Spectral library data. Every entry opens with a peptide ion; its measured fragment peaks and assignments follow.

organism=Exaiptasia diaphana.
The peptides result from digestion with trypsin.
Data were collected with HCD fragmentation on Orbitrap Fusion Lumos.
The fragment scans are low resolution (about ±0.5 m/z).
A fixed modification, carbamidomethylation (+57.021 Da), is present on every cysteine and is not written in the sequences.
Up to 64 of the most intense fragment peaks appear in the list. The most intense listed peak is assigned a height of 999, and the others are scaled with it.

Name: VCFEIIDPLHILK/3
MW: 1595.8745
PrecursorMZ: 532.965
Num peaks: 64
117.2 167
120.1 999 imm F
129.2 350 y1-H2O
130.2 302
136.1 220
143.1 157
147.1 340 y1
159.1 152
173.2 144
175.2 156
185.2 143
199.2 159
201.2 260
204.2 225
215.2 196
229.2 144
243.2 230 y2-NH3
249.1 171
260.1 335 b2
277.2 379
280.1 208
294.2 218
333.2 272
348.3 144
361.0 313 y6^2+
373.3 139 y3
390.2 142
391.2 144
403.1 157
407.3 186 b3
419.2 174
423.0 187
437.3 267
440.3 184
444.3 142
461.3 250
462.3 145
469.4 161
473.2 164
475.1 139 y8^2+
487.3 166
488.4 179
490.3 149
504.3 153
505.3 201
508.4 209
510.6 254
514.3 294
515.3 603
516.2 226
523.5 226
524.9 221
536.3 196 b4
550.3 168
551.3 147
576.4 141
623.4 144 y5
660.3 273
720.6 562 y6
721.6 224 y6 isotope
773.4 154
835.6 288 y7
836.6 231
948.6 200 y8
How sure: 0.99

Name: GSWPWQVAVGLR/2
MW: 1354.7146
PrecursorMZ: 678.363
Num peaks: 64
120.1 397
129.2 277
130.1 230
136.1 289
143.2 167
147.1 153
155.1 236
159.1 636 imm W
173.1 487
175.1 424 y1
183.2 329
185.1 180
187.1 277
197.2 195
199.1 164
201.2 851
202.1 162
215.1 343
216.1 160
229.2 227
244.2 170
254.2 147
256.2 175
282.2 162
284.2 254
313.2 184 b3-H2O
344.2 159
345.2 296 y3
397.2 211
412.3 170
428.2 139 b4
444.3 168 y4
508.3 391
509.4 231
513.4 436 y9^2+
515.4 365 y5
614.4 386 y6
615.3 148 y6 isotope
621.4 401
622.4 249
628.3 137
629.2 161
656.3 155
660.3 143
723.6 153
730.5 160
734.5 432
735.5 380
736.5 157
742.5 430 y7
743.5 280
752.5 150
847.6 921
848.6 999
849.6 445
857.6 253
858.6 161
885.4 146
887.5 158
928.6 249 y8
929.6 146 y8 isotope
1025.6 702 y9
1026.6 345 y9 isotope
1076.7 165
How sure: 0.99

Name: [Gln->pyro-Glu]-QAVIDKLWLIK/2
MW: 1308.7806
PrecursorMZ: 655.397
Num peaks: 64
120.2 385
129.2 372 y1-H2O
130.2 254
136.1 196
143.1 170
144.1 376
147.1 360 y1
159.1 170 imm W
168.1 280
169.1 120
173.1 138
175.1 172
183.2 199 b2
185.2 177
186.2 227
187.2 200
201.2 252
213.2 531
214.2 176
229.2 143
231.1 430
242.2 147 y2-H2O
243.2 127
244.2 167
259.1 313
260.2 223 y2
282.2 122 b3
312.2 132
331.3 167
340.2 167
367.2 117 a4
373.3 157 y3
395.3 116 b4
413.3 149
450.3 116
512.4 134
514.7 182
526.1 307 b9^2+
532.3 128
559.5 129 y4
564.5 197 y9^2+
595.4 122
615.5 154
627.4 134
628.4 151
637.3 156
638.4 177 b6
672.5 125 y5
704.4 120
711.5 231
712.5 127
751.5 171 b7
769.5 156
779.5 165
840.5 297
841.4 123
868.6 126
915.6 274 y7
916.6 142 y7 isotope
937.5 139 b8
953.6 148
1050.6 999 b9
1051.6 776 b9 isotope
1052.6 208
How sure: 0.99

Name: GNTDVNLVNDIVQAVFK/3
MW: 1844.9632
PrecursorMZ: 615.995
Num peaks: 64
120.1 433 imm F
129.2 175
130.1 121
147.1 168 y1
172.1 207 b2
175.2 121
185.2 150
200.2 139
201.2 177
228.2 203
230.1 236
235.2 222
294.2 296 y2
299.2 257
327.2 203
329.2 180
343.2 153
354.2 184
370.3 123
371.2 133
388.2 148 b4
393.3 167 y3
405.2 185
442.3 241
446.4 117
464.3 254 y4
487.4 179 b5
517.3 174 y9^2+
556.3 134
567.4 122
574.4 179 y5-H2O
575.4 174
581.3 122
583.4 340
584.4 161
592.4 470 y5
593.4 210 y5 isotope
598.4 212
599.4 190
601.3 187 b6
607.2 120
608.1 125
641.4 129
679.4 134
680.3 154 y12^2+
691.5 999 y6
692.5 522 y6 isotope
693.5 128
696.4 270 b7-H2O
697.4 374 b7-NH3
698.3 194 b7-NH3 isotope
714.4 235 b7
718.4 156 b14-H2O^2+
735.6 168
793.1 331
796.4 142
804.6 236 y7
805.5 130 y7 isotope
919.6 226 y8
920.6 159 y8 isotope
1033.6 767 y9
1034.6 488 y9 isotope
1035.6 162
1132.7 121 y10
How sure: 0.99